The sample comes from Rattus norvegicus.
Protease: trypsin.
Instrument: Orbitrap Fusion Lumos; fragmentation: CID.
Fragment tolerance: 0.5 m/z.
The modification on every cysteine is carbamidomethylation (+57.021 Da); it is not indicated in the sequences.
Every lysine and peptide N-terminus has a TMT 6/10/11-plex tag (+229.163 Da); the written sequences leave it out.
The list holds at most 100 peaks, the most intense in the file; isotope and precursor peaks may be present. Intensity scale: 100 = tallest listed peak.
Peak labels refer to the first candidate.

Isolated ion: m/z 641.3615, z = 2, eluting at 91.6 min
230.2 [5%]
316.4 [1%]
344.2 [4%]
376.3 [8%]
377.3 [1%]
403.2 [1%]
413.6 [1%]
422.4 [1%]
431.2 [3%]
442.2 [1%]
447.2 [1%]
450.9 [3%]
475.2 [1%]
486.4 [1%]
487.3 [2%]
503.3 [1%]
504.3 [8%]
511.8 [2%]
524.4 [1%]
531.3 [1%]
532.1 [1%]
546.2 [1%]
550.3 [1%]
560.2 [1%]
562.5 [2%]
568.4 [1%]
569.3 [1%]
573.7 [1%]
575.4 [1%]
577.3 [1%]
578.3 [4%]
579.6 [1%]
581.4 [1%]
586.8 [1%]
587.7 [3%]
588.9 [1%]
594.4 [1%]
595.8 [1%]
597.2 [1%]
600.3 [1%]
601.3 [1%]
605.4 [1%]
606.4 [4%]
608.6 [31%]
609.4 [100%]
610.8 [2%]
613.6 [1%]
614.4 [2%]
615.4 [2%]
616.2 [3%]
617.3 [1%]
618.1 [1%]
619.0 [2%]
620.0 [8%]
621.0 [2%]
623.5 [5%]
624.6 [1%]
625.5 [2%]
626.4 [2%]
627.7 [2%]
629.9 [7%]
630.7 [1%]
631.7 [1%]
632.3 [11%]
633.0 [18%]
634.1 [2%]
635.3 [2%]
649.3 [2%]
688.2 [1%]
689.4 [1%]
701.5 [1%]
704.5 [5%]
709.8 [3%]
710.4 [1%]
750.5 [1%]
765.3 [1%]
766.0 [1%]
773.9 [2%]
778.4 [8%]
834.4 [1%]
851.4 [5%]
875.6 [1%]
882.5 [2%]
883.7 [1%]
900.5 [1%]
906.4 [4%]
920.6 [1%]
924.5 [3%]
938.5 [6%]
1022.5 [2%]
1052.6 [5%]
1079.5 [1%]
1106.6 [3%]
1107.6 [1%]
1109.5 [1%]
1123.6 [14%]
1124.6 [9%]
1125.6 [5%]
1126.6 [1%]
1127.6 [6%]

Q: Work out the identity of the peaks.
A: 376.3 -> y1+ +K; 504.3 -> y2+ +Q; 704.5 -> y4+ +AE; 851.4 -> y5+ +F; 938.5 -> y6+ +S; 344.2 -> b1+ +N; 431.2 -> b2+ +S; 578.3 -> b3+ +F; 778.4 -> b5+ +AE; 906.4 -> b6+ +Q; 377.3 -> y1+ M+1

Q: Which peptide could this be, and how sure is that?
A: NSFAEQK (confidence 99%)

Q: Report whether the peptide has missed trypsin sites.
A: None.

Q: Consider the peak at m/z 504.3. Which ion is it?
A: mz=504.3; ion=y2+; description=the last 2 residues (QK), charge 1+

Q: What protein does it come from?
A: Calcium-independent phospholipase A2-gamma (Pnpla8, D3ZRC4), residues 166 to 172 (not unique: other genes encoding it, 1).

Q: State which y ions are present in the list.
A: y1, y2, y4, y5 and y6.